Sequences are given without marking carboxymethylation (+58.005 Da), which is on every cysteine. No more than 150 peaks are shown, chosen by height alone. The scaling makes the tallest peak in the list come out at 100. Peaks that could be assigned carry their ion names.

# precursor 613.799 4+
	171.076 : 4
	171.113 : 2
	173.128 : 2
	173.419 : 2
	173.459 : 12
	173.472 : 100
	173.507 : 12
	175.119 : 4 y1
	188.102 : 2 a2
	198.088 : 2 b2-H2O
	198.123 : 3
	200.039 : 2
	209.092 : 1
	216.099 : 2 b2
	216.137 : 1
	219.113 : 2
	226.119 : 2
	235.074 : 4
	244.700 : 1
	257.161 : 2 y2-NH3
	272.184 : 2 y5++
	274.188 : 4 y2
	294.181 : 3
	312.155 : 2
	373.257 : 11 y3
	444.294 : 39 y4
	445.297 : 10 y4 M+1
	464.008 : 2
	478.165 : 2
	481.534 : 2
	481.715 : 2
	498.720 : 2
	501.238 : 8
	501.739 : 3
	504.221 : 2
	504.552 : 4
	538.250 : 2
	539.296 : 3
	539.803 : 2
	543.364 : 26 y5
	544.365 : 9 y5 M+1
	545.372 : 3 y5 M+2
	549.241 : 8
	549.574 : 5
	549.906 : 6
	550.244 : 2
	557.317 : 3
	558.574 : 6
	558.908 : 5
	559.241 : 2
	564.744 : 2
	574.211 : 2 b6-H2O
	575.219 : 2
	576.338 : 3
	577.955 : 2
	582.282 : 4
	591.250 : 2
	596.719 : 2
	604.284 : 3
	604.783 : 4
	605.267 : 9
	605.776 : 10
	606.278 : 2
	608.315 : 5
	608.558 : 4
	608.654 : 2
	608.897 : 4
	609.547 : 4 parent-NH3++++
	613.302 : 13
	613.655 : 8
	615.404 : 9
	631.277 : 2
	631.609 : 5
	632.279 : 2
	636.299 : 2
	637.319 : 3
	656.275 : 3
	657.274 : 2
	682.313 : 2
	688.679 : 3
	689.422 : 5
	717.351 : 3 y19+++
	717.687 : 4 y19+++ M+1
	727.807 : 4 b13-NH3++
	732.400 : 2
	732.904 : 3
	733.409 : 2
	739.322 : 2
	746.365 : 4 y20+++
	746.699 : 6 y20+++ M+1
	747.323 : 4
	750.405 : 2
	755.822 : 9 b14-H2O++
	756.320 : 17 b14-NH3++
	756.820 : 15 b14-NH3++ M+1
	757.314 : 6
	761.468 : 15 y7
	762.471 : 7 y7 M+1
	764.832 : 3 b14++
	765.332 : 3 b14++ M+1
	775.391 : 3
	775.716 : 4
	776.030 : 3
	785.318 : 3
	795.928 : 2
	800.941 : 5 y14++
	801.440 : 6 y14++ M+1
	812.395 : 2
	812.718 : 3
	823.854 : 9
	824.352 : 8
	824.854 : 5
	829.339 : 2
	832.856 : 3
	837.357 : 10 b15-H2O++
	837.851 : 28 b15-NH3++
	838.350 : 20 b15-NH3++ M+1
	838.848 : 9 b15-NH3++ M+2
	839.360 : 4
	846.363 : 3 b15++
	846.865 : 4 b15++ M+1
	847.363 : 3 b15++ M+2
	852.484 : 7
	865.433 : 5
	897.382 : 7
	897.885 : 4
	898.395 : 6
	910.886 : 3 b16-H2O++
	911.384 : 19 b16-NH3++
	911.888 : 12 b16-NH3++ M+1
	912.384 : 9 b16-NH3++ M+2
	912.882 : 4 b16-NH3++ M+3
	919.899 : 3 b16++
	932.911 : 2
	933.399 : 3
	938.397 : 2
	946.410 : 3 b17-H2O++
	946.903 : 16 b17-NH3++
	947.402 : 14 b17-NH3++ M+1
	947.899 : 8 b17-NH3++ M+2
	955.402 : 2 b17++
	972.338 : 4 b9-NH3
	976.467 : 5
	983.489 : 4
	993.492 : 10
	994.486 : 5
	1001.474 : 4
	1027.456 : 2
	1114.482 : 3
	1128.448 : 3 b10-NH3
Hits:
  QSSSSDCVHRPTQGYFAVAVVR	secure
Modifications: only the fixed ones | Molecular formula: C104H162N32O35S | Monoisotopic mass: 2451.1601 Da | Matched intensity: 45% | Bond coverage: 11 of 21 | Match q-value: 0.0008

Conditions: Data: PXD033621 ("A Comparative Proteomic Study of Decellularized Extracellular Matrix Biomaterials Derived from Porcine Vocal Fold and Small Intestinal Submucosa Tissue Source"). The biological source of the sample is Sus scrofa. Experimental condition: material: vocal fold; treatment: native (not decellularized). Protein digestion was performed with trypsin. The measurements were made on Orbitrap Fusion.